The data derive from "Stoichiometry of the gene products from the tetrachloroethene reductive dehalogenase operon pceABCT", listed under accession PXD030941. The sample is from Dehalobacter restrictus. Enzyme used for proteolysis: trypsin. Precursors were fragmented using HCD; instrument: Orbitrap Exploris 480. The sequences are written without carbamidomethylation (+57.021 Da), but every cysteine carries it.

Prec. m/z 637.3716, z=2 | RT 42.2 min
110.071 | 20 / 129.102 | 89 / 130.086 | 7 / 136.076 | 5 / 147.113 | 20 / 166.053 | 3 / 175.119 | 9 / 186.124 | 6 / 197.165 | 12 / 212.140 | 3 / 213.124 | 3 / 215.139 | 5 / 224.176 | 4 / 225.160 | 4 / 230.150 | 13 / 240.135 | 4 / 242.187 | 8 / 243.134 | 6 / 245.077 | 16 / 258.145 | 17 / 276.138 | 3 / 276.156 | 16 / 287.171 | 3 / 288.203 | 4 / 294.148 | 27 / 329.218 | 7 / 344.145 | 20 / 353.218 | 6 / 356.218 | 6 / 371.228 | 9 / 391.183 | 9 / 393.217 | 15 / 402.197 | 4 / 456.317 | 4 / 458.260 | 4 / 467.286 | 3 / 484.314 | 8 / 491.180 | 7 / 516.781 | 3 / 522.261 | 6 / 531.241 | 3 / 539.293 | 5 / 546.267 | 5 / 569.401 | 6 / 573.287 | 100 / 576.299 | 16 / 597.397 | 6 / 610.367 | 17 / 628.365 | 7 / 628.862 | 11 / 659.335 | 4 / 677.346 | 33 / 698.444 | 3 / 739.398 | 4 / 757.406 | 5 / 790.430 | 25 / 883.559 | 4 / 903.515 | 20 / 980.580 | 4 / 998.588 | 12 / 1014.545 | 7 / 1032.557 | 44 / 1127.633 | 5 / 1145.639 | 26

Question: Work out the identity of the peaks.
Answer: 147.113 y1 +K | 276.156 y2 +E | 391.183 y3 +D | 576.299 y5 +GK | 677.346 y6 +T | 790.430 y7 +I | 903.515 y8 +L | 1032.557 y9 +E | 516.781 y9++ | 1145.639 y10 +L | 242.187 b2 +KL | 371.228 b3 +E | 484.314 b4 +L | 597.397 b5 +I | 698.444 b6 +T | 883.559 b8 +GK | 998.588 b9 +D | 1127.633 b10 +E | 129.102 y1-H2O | 130.086 y1-NH3 | 258.145 y2-H2O | 659.335 y6-H2O | 1014.545 y9-H2O | 224.176 b2-H2O | 225.160 b2-NH3 | 353.218 b3-H2O | 467.286 b4-NH3 | 980.580 b9-H2O | 456.317 a4 | 569.401 a5 | 628.365 p-H2O++ | 628.862 p-NH3++ | 186.124 int(GK) | 215.139 int(IT) | 243.134 int(LE) | 245.077 int(DE) | 287.171 int(TGK) | 356.218 int(LEL) | 402.197 int(TGKD)

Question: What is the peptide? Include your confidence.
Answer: {"KLELITGKDEK": 0.99}

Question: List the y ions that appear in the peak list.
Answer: y1, y2, y3, y5, y6, y7, y8, y9 and y10.